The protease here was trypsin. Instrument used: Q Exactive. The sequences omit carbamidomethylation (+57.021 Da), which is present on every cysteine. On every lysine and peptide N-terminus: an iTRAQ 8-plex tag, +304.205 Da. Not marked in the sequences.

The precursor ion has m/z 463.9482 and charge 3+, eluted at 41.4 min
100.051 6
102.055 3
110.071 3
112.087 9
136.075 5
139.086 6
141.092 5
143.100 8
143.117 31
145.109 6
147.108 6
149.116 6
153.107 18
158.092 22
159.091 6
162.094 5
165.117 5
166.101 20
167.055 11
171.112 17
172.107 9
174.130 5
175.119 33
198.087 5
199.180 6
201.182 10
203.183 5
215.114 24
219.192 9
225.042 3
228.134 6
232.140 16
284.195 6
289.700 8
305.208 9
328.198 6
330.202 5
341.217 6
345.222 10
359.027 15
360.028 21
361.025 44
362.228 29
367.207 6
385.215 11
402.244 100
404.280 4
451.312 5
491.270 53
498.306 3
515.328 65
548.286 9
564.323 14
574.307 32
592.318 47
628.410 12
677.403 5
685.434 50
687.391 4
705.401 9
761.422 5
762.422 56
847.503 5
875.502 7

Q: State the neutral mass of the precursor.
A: 1388.823 Da, where the mass equals 3 times (m/z − 1.00728).

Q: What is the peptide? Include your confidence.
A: GETLGIIGLGR, probability 99%

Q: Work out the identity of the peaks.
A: y(1) at 175.119 | y(2) at 232.140 | y(3) at 345.222 | y(4) at 402.244 | y(5) at 515.328 | y(6) at 628.410 | y(7) at 685.434 | b(1) at 362.228 | b(2) at 491.270 | b(3) at 592.318 | b(4) at 705.401 | b(5) at 762.422 | b(6) at 875.502 | y(1)-NH3 at 158.092 | y(2)-NH3 at 215.114 | y(3)-NH3 at 328.198 | y(4)-NH3 at 385.215 | y(5)-NH3 at 498.306 | b(3)-H2O at 574.307 | b(4)-H2O at 687.391 | a(3) at 564.323 | LG-CO internal at 143.117 | LG internal at 171.112 | GLG internal at 228.134 | LGI internal at 284.195 | GIIG internal at 341.217 | Imm-E at 102.055 | Imm-R-NH3 at 112.087 | whole tag at 305.208